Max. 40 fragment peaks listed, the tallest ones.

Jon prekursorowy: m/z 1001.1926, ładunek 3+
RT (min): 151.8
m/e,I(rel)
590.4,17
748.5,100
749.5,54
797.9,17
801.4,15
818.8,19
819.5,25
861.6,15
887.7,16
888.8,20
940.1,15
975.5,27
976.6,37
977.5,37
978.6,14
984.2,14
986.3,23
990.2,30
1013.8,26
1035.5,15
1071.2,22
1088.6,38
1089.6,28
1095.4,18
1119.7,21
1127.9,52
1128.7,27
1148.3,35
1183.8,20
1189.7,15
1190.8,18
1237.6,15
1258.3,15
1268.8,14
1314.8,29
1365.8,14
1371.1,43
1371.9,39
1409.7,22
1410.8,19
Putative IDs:
- (+304.21)-IMDPDVITGYNIQNFDLPYLISR [good]
Chemical formula: C131[13C]7H214N30[15N]2O40S; Mass error: -1.1 ppm; Explained intensity: 52%; Cleavages seen: 11 of 22; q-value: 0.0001; Protein: DNA polymerase delta catalytic subunit (POLD1, P28340)
Fragment assignments: y6+ at 748.5, y7+ at 861.6, y8+ at 976.6, y10+ at 1237.6, y11+ at 1365.8, b6+ at 975.5, b7+ at 1088.6, b8+ at 1189.7, b10+ at 1409.7, b14++ at 940.1, b16++ at 1071.2, b17++ at 1127.9, b21++ at 1371.1, b15++ or y17++ at 1013.8, y6+ isotope at 749.5, b7+ isotope at 1089.6, b10+ isotope at 1410.8

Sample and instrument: In terms of species, the sample is from Homo sapiens. The sample: strain: HEK293T; material: cultured cells; extract: AHA-labelled newly synthesized proteins, streptavidin enrichment. Enzyme used for proteolysis: trypsin. Instrument used: Orbitrap Fusion Lumos. Fragmentation used: CID. Fragment tolerance: 0.5 m/z.